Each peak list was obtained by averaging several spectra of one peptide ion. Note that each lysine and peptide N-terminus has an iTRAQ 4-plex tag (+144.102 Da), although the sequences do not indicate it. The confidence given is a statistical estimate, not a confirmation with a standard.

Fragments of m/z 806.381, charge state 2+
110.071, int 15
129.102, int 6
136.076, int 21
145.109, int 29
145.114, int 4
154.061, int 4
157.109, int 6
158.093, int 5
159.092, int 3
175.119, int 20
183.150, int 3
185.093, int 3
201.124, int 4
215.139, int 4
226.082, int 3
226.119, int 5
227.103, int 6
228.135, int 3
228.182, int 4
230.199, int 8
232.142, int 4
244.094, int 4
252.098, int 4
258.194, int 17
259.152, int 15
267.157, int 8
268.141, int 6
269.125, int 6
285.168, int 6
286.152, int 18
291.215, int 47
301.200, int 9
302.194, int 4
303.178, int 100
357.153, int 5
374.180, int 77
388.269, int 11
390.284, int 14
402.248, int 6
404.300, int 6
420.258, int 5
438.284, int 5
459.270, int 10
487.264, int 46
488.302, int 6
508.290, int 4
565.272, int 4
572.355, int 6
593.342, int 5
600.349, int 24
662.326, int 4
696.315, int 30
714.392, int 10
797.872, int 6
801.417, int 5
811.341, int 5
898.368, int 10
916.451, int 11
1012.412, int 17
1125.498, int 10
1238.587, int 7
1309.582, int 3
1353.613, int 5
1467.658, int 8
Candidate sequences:
- NDLLNSDMFDQR (near certain, 99%)
Elemental formula: C64[13C]3H106N19[15N]O24S | Explained intensity: 65% | Bonds covered: 10 of 11 | Order not shown by the fragments: F9-D10
Fragment annotation: whole tag (145.109) | y1-H2O (157.109) | y1-NH3 (158.093) | y1 (175.119) | int(LN) (228.135) | int(DQ) (244.094) | b1 (259.152) | y2-H2O (285.168) | y2-NH3 (286.152) | y2 (303.178) | b2-NH3 (357.153) | b2 (374.180) | a3 (459.270) | b3 (487.264) | y4 (565.272) | a4 (572.355) | b4 (600.349) | y5 (696.315) | b5 (714.392) | precursor-NH3++ (797.872) | b6 (801.417) | y6 (811.341) | y7 (898.368) | b7 (916.451) | y8 (1012.412) | y9 (1125.498) | y10 (1238.587) | b10 (1309.582) | y11 (1353.613)

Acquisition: Species sampled: Plasmodium falciparum. The fragmentation method was HCD.